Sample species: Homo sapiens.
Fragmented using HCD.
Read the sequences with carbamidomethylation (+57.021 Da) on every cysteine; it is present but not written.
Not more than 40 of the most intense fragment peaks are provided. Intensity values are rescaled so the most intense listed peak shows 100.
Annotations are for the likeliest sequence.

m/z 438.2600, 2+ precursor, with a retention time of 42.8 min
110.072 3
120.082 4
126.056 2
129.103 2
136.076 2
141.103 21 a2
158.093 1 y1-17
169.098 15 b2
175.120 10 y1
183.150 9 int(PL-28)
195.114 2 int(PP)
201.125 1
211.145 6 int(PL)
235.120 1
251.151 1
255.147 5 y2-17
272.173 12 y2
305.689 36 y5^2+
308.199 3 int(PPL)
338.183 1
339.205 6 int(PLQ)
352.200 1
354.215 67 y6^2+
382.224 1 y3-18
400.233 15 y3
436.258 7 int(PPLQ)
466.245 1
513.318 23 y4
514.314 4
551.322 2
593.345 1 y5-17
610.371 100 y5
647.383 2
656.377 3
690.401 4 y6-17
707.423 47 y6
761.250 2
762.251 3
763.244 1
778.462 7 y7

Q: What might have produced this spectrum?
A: PAPPLQPR
Estimated confidence: very high

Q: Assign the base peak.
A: Ion y5 is the peak at m/z 610.371: the last 5 residues (PLQPR), charge 1+.